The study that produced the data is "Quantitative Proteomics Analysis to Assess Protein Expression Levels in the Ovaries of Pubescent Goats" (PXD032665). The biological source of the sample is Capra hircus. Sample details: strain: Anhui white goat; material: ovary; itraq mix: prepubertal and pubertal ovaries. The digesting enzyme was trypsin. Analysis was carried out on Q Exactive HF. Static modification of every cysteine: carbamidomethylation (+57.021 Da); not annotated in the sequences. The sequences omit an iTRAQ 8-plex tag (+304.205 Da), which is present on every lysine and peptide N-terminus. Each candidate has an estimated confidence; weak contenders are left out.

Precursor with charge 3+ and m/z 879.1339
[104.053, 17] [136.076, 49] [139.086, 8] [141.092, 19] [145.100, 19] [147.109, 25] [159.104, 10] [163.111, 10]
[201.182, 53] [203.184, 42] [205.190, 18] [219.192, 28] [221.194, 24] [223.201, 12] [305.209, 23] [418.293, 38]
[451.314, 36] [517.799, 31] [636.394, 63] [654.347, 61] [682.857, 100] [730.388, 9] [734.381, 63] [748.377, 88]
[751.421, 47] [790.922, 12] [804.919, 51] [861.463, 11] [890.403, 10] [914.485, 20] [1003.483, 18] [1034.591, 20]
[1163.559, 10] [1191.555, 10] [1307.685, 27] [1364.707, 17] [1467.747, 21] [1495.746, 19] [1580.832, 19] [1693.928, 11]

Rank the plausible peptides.
ITFRPDSADGMLLYN(deam)GQK
Match probability: 99%

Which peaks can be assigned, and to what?
104.053 is immonium M, 136.076 is immonium Y, 305.209 is tag ion, 418.293 is b1, 451.314 is y1, 517.799 is b6^2+, 636.394 is y3, 654.347 is b9^2+, 682.857 is b10^2+, 748.377 is b11^2+, 751.421 is y4, 804.919 is b12^2+, 861.463 is b13^2+, 914.485 is y5, 1034.591 is b6, 1307.685 is b9, 1364.707 is b10, 1467.747 is a11, 1495.746 is b11

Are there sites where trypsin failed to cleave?
There are none.

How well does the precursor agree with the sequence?
Against the calculated m/z of 879.1385, the error is -5.2 ppm.